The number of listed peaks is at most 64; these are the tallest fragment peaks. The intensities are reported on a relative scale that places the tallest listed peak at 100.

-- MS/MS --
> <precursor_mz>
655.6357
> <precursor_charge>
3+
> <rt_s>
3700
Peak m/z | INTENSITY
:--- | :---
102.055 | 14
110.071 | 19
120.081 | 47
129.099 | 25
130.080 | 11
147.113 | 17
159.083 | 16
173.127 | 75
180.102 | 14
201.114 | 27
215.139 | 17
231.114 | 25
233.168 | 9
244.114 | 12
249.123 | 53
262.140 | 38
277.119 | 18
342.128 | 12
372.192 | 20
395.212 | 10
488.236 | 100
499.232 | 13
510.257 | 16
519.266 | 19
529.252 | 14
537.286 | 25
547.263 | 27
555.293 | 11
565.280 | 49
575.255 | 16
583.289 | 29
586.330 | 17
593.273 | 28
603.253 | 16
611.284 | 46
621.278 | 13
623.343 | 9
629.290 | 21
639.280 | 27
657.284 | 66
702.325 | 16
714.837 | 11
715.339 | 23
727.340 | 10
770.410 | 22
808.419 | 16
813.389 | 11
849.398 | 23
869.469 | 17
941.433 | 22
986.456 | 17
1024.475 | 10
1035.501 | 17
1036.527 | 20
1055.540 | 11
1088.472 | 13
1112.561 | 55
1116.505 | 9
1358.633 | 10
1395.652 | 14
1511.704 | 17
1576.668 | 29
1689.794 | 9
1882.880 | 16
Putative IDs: {"EFLM[+15.9949]AEIEHFVDPEDK": "confident"}
Formula: C88H129N19O30S; Explained intensity: 31%; Bonds covered: 8 of 15; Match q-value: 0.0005; Order not fixed by the main ion series: E1-F2, L3-M4, A5-E8, V11-D12, P13-E14
Fragment matches:
488.236,y4
249.123,a2
120.081,imm(F)
262.140,y2
849.398,y7
372.192,b3-H2O
110.071,imm(H)
277.119,b2
147.113,y1
1511.704,y13-CH4SO
986.456,y8
702.325,y6
102.055,a1
499.232,internal HFVD
342.128,internal DPE
714.837,y12^2
1116.505,b9

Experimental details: Digestion of the proteins employed trypsin.